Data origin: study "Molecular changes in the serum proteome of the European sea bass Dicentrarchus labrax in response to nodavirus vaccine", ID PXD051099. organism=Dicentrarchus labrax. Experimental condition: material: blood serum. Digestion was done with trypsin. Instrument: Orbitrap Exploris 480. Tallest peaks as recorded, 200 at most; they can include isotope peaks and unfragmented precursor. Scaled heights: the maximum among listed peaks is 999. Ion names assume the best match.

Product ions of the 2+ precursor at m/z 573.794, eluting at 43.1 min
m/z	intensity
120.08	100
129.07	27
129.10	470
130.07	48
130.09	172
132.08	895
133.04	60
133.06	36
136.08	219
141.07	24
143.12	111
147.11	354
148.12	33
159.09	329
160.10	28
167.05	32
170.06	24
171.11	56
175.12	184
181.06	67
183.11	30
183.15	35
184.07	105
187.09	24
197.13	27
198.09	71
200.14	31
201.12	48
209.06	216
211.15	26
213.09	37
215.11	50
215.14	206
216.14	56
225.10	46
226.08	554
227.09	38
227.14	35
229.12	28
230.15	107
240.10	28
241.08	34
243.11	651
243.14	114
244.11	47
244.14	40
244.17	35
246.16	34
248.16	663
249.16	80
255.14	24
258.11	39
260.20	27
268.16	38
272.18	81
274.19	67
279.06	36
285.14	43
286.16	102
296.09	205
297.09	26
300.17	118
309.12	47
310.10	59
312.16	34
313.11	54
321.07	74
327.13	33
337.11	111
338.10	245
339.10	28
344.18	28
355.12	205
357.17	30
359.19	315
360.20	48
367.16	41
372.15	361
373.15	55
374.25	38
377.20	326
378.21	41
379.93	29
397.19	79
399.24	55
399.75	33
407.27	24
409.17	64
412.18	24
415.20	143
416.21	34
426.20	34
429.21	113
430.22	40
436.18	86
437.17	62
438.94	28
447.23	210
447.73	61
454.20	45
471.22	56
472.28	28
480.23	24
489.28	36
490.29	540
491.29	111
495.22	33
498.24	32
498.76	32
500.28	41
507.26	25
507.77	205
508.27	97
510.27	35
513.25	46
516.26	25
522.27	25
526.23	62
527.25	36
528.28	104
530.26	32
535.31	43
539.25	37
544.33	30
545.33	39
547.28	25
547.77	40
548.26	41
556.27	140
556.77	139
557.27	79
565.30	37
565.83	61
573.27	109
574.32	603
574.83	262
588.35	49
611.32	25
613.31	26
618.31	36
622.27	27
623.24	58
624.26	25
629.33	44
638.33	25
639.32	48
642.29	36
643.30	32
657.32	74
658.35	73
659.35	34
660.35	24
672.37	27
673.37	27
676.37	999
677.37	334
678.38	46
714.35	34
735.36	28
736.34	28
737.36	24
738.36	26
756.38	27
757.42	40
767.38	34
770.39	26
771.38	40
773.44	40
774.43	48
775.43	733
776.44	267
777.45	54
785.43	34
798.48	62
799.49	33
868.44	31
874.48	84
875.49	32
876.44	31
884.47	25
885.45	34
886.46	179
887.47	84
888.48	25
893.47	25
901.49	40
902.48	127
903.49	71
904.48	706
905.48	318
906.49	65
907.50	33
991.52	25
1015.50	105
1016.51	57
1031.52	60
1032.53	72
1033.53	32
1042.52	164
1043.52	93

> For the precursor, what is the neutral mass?
Taking the proton mass 1.00728 off the m/z and then multiplying by 2 gives 1145.573 Da.

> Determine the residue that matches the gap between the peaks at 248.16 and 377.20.
The spacing of 129.04 matches glutamate (E), whose residue mass is 129.04.

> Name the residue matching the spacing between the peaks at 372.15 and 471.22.
Gap 99.07: valine (V), residue mass 99.07.

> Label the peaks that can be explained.
y1 at 147.11 | y2 at 248.16 | y3 at 377.20 | y4 at 490.29 | y5 at 676.37 | y6 at 775.43 | y7 at 904.48 | y8 at 1032.53 | b2 at 243.11 | b3 at 372.15 | b4 at 471.22 | b6 at 770.39 | y1-18 at 129.10 | y1-17 at 130.09 | y2-18 at 230.15 | y3-18 at 359.19 | y4-18 at 472.28 | y5-18 at 658.35 | y6-18 at 757.42 | y7-18 at 886.46 | y8-17 at 1015.50 | y8-18^2+ at 507.77 | b2-18 at 225.10 | b2-17 at 226.08 | b3-17 at 355.12 | b4-17 at 454.20 | a2 at 215.11 | internal EV-28 at 201.12 | internal LE-28 at 215.14 | internal EV at 229.12 | internal QE-18 at 240.10 | internal LE at 243.14 | internal QE at 258.11 | internal WL-28 at 272.18 | internal VW at 286.16 | internal WL at 300.17 | internal LET at 344.18 | internal QEV at 357.17 | internal EVW-18 at 397.19 | internal EVW at 415.20 | internal WLE at 429.21 | internal EVWL at 528.28 | internal WLET at 530.26 | imm W at 159.09 | y1 13C at 148.12 | imm W 13C at 160.10 | internal LE-28 13C at 216.14 | b2-17 13C at 227.09 | b2 13C at 244.11 | internal LE 13C at 244.14 | y2 13C at 249.16 | y3-18 13C at 360.20 | b3 13C at 373.15 | y3 13C at 378.21 | internal EVW 13C at 416.21 | internal WLE 13C at 430.22 | y4 13C at 491.29 | y8-18^2+ 13C at 508.27 | y5 13C at 677.37 | y5 13C2 at 678.38 | y6 13C at 776.44 | y6 13C2 at 777.45 | y7-18 13C at 887.47 | y7-18 13C2 at 888.48 | y7 13C at 905.48 | y7 13C2 at 906.49 | y8-17 13C at 1016.51 | y8 13C at 1033.53

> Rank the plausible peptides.
NQEVWLETK, 99%

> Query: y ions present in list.
y1, y2, y3, y4, y5, y6, y7 and y8.